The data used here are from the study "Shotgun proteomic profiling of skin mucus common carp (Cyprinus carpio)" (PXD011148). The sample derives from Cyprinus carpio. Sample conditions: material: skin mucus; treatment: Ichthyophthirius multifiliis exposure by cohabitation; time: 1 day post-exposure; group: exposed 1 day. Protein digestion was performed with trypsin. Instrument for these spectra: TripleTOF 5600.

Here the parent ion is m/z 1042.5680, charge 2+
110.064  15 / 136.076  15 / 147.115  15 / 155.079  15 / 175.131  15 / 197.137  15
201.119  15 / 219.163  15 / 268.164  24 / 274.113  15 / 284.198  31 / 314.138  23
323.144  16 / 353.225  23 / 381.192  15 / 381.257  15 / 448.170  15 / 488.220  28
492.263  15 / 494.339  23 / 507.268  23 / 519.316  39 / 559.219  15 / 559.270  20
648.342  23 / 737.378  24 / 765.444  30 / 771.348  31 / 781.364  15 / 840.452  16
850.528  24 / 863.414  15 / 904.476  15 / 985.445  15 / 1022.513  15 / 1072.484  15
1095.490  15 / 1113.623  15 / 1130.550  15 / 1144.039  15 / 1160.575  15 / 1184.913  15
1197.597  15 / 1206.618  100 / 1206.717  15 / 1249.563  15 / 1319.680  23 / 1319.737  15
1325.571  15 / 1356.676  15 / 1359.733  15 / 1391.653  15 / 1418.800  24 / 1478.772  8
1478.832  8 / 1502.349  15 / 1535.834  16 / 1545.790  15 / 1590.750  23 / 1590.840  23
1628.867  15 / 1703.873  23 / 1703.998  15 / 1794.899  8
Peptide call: PGILLGDVLPNFEAETTIGK
Reliability: 90%
Molecular formula: C95H154N22O30; Cleavages seen: 8 of 19; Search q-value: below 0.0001; Order taken from the database: P1-G2, G6-V8, P10-E15, T16-G19
Interpreted peaks: 1206.618 [y11+] | 519.316 [y5+] | 284.198 [int. GIL] | 765.444 [b8+] | 268.164 [b3+] | 1319.680 [y12+] | 494.339 [b5+] | 1703.873 [y16+] | 147.115 [y1+] | 155.079 [b2+]